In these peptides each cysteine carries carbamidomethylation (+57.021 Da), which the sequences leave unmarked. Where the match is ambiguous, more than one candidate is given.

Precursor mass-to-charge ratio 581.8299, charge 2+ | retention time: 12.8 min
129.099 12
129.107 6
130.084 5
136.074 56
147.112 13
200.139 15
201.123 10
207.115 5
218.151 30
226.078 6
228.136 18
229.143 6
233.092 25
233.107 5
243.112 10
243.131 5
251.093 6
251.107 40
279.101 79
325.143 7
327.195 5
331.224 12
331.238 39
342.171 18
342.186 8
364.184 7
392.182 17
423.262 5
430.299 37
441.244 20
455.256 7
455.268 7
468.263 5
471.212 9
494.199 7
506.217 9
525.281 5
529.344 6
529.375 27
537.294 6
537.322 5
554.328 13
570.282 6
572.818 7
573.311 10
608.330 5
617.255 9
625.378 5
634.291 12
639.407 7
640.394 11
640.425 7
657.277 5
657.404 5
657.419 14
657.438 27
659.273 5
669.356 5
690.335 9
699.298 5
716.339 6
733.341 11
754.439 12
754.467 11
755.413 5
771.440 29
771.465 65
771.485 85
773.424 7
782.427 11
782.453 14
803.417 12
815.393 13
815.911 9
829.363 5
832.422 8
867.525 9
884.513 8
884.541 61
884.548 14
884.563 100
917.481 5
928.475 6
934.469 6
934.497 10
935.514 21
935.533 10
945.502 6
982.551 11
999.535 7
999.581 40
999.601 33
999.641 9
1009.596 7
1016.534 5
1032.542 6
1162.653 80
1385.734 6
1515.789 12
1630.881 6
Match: YDINQVVLAK (very high, 99%)
Modified residues: none; Elemental formula: C53H87N13O16; Calculated monoisotopic mass: 1161.6394 Da; Intensity explained: 55%; Bonds covered: 9 of 9; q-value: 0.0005; Neutral mass: 1161.645 Da; Stretches of unproven order: none
Marked peaks:
130.084  y1-NH3+
136.074  immonium Y
147.112  y1+
200.139  y2-H2O+
201.123  y2-NH3+
218.151  y2+
228.136  int IN
251.107  a2+
279.101  b2+
331.238  y3+
364.184  a3+
392.182  b3+
430.299  y4+
441.244  int NQVV
506.217  b4+
529.375  y5+
572.818  p-H2O++
573.311  p-NH3++
617.255  b5-NH3+
634.291  b5+
640.394  y6-NH3+
657.438  y6+
716.339  b6-NH3+
733.341  b6+
754.439  y7-NH3+
771.465  y7+
815.393  b7-NH3+
832.422  b7+
867.525  y8-NH3+
884.563  y8+
928.475  b8-NH3+
945.502  b8+
982.551  y9-NH3+
999.581  y9+
1016.534  b9+
1162.653  p+

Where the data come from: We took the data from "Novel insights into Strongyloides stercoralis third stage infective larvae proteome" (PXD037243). The material is from Strongyloides stercoralis. Conditions of this sample: material: infective third-stage larvae (iL3); time: 3 days agar plate culture; extract: RapiGest SF in TEAB lysate, tryptic digest. The proteins were cleaved with trypsin. Instrument used: TripleTOF 5600.